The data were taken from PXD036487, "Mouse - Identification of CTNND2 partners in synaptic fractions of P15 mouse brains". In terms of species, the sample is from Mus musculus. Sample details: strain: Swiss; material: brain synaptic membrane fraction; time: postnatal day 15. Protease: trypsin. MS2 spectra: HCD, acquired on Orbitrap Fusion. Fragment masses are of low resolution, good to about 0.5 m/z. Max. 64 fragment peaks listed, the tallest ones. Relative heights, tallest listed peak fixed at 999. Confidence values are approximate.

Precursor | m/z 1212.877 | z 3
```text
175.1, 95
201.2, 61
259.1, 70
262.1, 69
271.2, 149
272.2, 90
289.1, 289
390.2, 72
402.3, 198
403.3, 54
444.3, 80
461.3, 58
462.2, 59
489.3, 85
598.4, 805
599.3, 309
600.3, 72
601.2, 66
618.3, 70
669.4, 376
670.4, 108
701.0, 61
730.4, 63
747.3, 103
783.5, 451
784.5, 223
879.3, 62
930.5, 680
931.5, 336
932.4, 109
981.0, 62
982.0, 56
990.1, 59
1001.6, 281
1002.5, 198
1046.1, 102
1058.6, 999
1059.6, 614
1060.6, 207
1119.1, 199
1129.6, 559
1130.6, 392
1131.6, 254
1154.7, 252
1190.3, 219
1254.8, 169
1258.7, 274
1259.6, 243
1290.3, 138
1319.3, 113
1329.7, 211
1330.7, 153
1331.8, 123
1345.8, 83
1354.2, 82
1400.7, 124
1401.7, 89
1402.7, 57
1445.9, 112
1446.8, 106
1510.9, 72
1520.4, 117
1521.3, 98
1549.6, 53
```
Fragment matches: y1 +R (175.1) | y2 +N (289.1) | y3 +I (402.3) | y5 +PV (598.4) | y6 +A (669.4) | y7 +N (783.5) | y8 +F (930.5) | y9 +A (1001.6) | y10 +G (1058.6) | y11 +A (1129.6) | y12 +E (1258.7) | y13 +A (1329.7) | y14 +A (1400.7) | y14^2+ (701.0) | y27^2+ (1445.9) | b3 +GVN (271.2) | b5 +FA (489.3) | b6 +E (618.3) | b7 +E (747.3) | b14 (1549.6) | b18^2+ (990.1) | b20^2+ +EE (1119.1) | b21^2+ +A (1154.7) | b22^2+ +A (1190.3) | b23^2+ +E (1254.8) | b24^2+ +A (1290.3) | b26^2+ +GA (1354.2) | b29^2+ +FNA (1520.4) | b7-NH3 (730.4) | b18-H2O^2+ (981.0) | a4 (390.2) | a5 (461.3) | y3 iso1 (403.3) | y5 iso1 (599.3) | y6 iso1 (670.4) | y7 iso1 (784.5) | y8 iso1 (931.5) | y9 iso1 (1002.5) | y10 iso1 (1059.6) | y11 iso1 (1130.6) | y12 iso1 (1259.6) | y13 iso1 (1330.7) | y14 iso1 (1401.7)
Candidates, best first:
#1 GVNFAEEPMRSDSENGEEEEAAEAGAFNAPVINR - secure
PTMs: none
Molecular formula: C151H230N44O59S
Calculated monoisotopic mass: 3635.6070 Da
Explained intensity: 84%
Observed mass: 3635.609 Da